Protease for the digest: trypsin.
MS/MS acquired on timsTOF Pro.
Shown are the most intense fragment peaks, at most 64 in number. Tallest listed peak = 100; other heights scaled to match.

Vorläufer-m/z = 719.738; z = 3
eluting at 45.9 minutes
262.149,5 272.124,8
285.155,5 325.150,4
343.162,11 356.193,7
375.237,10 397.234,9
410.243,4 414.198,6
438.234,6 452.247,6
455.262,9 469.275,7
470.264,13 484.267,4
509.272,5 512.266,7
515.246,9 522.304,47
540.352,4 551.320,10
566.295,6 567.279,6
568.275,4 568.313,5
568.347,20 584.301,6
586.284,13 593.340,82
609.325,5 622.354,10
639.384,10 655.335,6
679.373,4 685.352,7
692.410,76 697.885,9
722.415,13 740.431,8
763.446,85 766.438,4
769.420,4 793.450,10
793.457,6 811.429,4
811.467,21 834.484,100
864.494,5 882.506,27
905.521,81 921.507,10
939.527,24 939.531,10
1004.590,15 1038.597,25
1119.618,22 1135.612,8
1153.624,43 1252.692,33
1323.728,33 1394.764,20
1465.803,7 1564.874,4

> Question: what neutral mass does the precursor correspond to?
From (m/z − 1.00728) × 3 we get 2156.192 Da.

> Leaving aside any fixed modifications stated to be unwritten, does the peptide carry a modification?
None.

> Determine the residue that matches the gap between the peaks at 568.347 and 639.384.
They sit 71.037 apart, and that matches alanine (A) (residue mass 71.037).

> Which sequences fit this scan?
IIGNAVATAAGVDVAAAVAFLSR
Confidence: 99%
Alternative assignments: none close

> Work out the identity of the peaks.
y2: 262.149
y3: 375.237
y4: 522.304
y5: 593.340
y6: 692.410
y7: 763.446
y8: 834.484
y9: 905.521
y10: 1004.590
y11: 1119.618
b5: 469.275
b6: 568.347
b7: 639.384
b8: 740.431
b9: 811.467
b10: 882.506
b11: 939.527
b12: 1038.597
b13: 1153.624
b14: 1252.692
b15: 1323.728
b16: 1394.764
b17: 1465.803
b18: 1564.874
b5-NH3: 452.247
b6-NH3: 551.320
b7-NH3: 622.354
b8-H2O: 722.415
b9-H2O: 793.457
b10-H2O: 864.494
b13-H2O: 1135.612
a6: 540.352
int. GVD: 272.124
int. IGN: 285.155
int. AGVD: 343.162
int. IGNA: 356.193

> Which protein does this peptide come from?
S-layer protein (rsaA, P35828), residues 143 to 165.

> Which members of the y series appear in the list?
y2, y3, y4, y5, y6, y7, y8, y9, y10 and y11.

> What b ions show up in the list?
b5, b6, b7, b8, b9, b10, b11, b12, b13, b14, b15, b16, b17 and b18.

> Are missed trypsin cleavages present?
Missed sites: 0.